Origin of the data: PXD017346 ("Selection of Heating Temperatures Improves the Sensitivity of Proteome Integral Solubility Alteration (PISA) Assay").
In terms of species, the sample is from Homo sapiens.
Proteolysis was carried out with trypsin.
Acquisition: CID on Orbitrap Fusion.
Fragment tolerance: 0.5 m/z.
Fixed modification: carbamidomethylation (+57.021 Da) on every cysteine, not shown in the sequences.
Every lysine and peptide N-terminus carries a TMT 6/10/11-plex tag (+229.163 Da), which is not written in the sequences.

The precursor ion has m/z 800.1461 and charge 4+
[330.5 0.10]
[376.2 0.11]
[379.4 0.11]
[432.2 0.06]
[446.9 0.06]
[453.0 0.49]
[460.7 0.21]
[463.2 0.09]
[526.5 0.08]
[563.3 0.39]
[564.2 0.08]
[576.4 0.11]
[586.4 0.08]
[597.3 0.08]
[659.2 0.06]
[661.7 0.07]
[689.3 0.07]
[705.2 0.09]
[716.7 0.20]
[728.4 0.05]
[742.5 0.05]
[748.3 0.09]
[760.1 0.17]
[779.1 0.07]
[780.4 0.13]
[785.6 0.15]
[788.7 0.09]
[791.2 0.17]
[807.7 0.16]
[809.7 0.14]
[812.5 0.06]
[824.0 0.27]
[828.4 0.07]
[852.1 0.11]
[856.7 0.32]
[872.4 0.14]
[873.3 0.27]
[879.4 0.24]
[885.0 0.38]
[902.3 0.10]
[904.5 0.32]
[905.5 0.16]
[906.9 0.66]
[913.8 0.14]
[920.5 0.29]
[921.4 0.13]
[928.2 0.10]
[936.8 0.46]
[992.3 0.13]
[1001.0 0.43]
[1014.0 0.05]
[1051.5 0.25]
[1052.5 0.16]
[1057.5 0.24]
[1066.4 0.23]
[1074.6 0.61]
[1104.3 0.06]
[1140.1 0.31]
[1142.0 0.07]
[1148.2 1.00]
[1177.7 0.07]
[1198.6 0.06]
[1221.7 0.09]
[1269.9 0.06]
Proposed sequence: AMMPPYMFQQYPR(me2)MTYPPLHGPMR, more likely than not, 80%
Measured neutral mass: 3196.555 Da
Fragment matches:
- b5²⁺, 379.4
- b2, 432.2
- y8²⁺, 453.0
- b7²⁺, 526.5
- b3, 563.3
- b3 13C, 564.2
- y5, 597.3
- y17³⁺, 716.7
- y12²⁺, 742.5
- y18³⁺, 760.1
- y13²⁺, 791.2
- y14²⁺, 872.4
- y21³⁺, 879.4
- y8, 904.5
- y8 13C, 905.5
- b6, 920.5
- b6 13C, 921.4
- y15²⁺, 936.8
- y16²⁺, 1001.0
- b7, 1051.5
- b7 13C, 1052.5
- b15²⁺, 1066.4
- b8, 1198.6
- y20²⁺, 1269.9